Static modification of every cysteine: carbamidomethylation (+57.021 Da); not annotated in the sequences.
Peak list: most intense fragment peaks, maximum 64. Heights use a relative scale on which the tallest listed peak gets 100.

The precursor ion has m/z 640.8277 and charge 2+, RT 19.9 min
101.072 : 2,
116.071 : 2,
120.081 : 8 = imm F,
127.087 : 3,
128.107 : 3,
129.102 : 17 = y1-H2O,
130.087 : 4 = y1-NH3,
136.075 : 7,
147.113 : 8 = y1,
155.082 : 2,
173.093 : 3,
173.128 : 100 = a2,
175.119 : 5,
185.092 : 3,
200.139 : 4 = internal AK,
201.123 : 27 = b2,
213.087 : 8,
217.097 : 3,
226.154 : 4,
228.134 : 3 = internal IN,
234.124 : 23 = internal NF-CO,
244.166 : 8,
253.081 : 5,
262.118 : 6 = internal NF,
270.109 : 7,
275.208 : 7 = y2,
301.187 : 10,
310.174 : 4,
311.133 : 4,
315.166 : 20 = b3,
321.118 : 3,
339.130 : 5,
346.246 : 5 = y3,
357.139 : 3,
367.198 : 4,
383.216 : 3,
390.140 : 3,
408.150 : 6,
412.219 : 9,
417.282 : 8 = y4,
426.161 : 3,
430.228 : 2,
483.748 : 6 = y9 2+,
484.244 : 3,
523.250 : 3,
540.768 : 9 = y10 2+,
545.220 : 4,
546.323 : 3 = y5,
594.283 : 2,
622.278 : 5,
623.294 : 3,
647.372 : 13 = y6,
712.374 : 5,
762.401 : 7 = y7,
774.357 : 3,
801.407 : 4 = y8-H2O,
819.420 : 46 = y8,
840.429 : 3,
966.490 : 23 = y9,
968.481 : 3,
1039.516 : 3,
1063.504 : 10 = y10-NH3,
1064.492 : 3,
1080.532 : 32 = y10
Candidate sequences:
1. SINFGDTEAAKK	99%
Modifications: none
Theoretical neutral mass: 1279.6408 Da
Precursor mass error: +0.0 ppm
Matched intensity: 70%
Backbone bonds with an ion: 10 of 11
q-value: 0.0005
Peptide ends: one end was not made by the enzyme
Residues whose order the peaks leave open: S1-I2

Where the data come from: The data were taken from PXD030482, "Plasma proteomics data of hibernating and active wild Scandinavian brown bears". Taxon: Ursus arctos arctos. Sample details: material: blood plasma (EDTA); extract: 50K MWCO filter permeate. The digestion used trypsin. These are HCD spectra acquired on Q Exactive HF.